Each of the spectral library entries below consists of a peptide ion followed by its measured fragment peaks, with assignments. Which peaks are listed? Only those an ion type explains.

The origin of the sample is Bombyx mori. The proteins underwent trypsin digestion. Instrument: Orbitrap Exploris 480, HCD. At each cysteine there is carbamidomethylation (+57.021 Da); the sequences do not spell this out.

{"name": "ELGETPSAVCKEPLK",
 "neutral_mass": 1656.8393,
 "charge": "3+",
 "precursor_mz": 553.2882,
 "ms2": [[215.140, 999, "a2"], [225.124, 369, "b2-H2O"], [238.119, 115, "PSA-H2O internal"], [243.135, 77, "b2"], [256.130, 130, "PSA internal"], [260.197, 87, "y2"], [270.109, 103, "GET-H2O internal"], [288.120, 156, "GET internal"], [355.199, 81, "KEP internal"], [357.251, 381, "y3"], [468.285, 102, "y4-H2O"], [472.768, 56, "y8^2"], [512.238, 53, "b5-H2O"], [516.287, 138, "y9^2"], [555.804, 54, "y10-H2O^2"], [564.809, 812, "y10^2"], [606.329, 97, "y11-H2O^2"], [614.395, 85, "y5"], [615.332, 269, "y11^2"], [643.326, 56, "PSAVCK internal"], [699.357, 72, "y13-H2O^2"], [708.365, 111, "y13^2"], [774.420, 378, "y6"], [873.491, 247, "y7"], [944.528, 205, "y8"], [1031.557, 338, "y9"], [1128.612, 347, "y10"]]}
Reliability: 99%